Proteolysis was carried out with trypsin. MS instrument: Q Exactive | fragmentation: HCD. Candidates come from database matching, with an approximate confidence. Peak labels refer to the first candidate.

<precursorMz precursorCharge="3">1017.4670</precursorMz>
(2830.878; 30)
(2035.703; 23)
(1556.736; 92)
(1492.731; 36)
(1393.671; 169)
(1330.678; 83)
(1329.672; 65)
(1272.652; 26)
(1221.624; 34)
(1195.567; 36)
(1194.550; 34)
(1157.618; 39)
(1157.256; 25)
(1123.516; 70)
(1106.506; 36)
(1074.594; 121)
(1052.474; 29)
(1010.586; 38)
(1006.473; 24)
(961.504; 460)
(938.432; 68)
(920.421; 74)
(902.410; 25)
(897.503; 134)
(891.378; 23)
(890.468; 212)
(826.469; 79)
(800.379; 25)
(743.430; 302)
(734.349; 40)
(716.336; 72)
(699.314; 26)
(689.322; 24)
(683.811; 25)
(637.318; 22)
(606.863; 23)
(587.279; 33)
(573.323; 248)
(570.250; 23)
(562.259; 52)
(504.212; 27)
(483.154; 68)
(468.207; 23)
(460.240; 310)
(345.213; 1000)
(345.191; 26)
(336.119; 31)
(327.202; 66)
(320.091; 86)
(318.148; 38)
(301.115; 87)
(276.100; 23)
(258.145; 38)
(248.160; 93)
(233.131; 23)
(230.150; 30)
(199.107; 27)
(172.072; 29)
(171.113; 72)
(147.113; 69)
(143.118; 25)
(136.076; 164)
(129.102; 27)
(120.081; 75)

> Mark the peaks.
y1 +K at 147.113; y2 +T at 248.160; y3 +P at 345.213; y4 +D at 460.240; y5 +L at 573.323; y7 +GI at 743.430; y8 +M[+15.9949] at 890.468; y9 +A at 961.504; y10 +I at 1074.594; y11 +M[+15.9949] at 1221.624; y13 +GD at 1393.671; y14 +Y at 1556.736; b2 +VA at 171.113; b3 +S at 258.145; b7 at 587.279; b8 +F at 734.349; b10 +GF at 938.432; b11 +N at 1052.474; b12 +A at 1123.516; b13 +A at 1194.550; y1-H2O at 129.102; y3-H2O at 327.202; y8-CH4SO at 826.469; y9-CH4SO at 897.503; y10-CH4SO at 1010.586; y11-CH4SO at 1157.618; y12-CH4SO at 1272.652; y13-CH4SO at 1329.672; y14-CH4SO at 1492.731; b7-NH3 at 570.250; b8-H2O at 716.336; b10-H2O at 920.421; a2 at 143.118; a3 at 230.150; int(GN) at 172.072; int(PT) at 199.107; int(AM[+15.9949]G) at 276.100; int(NGE) at 301.115; int(M[+15.9949]GI) at 318.148; int(GDM[+15.9949]) at 320.091; int(YGD) at 336.119; int(YGDM[+15.9949]) at 483.154; imm F at 120.081; imm Y at 136.076; y13-CH4SO isotope at 1330.678

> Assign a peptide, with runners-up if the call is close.
VASGTGNFGFNAANGEYGDM[+15.9949]IAM[+15.9949]GILDPTK
Probability: 0.99

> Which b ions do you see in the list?
b2, b3, b7, b8, b10, b11, b12 and b13.

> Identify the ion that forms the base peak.
m/z 345.213 = y3; the last 3 residues (PTK), charge 1+.

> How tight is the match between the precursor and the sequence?
The m/z calculates to 1017.4672, so the error is -0.2 ppm.

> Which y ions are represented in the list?
y1, y2, y3, y4, y5, y7, y8, y9, y10, y11, y13 and y14.